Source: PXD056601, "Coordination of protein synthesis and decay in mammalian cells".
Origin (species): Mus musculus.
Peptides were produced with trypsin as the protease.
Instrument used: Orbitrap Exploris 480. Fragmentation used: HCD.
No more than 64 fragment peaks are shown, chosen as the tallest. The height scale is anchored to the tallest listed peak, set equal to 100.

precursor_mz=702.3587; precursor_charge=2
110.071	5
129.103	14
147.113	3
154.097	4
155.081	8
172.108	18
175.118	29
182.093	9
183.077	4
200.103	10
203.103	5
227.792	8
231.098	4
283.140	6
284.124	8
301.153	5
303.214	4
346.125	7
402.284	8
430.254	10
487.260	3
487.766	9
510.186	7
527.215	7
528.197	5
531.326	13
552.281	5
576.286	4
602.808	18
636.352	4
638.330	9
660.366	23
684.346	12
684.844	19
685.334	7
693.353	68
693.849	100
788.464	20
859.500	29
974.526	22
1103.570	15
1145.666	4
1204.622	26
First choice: QATEN[+0.9840]AKEEVKR
Probability correct: 99%
Calculated monoisotopic mass: 1402.7052 Da | Precursor error: -1.7 ppm | Backbone bonds with an ion: 11 of 11 | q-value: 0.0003 | Protein match: Elongation factor 1-gamma (Eef1g, Q9D8N0) | Position in protein: 126-137 | Taxon: Mus musculus | Neutral mass: 1402.703 Da | Order not fixed by the main ion series: none
Annotation: a2 at 172.11, y1 at 175.12, b2-H2O at 182.09, b2-NH3 at 183.08, b2 at 200.10, int TE-CO at 203.10, int TE at 231.10, b3-H2O at 283.14, b3-NH3 at 284.12, b3 at 301.15, y2 at 303.21, int TEN[+0.9840] at 346.13, y3 at 402.28, y7^2+ at 430.25, y8^2+ at 487.77, b5-H2O at 527.22, b5-NH3 at 528.20, y4 at 531.33, y9^2+ at 552.28, y10^2+ at 602.81, y11^2+ at 638.33, y5 at 660.37, precursor-H2O^2+ at 693.35, precursor-NH3^2+ at 693.85, y6 at 788.46, y7 at 859.50, y8 at 974.53, y9 at 1103.57, y10 at 1204.62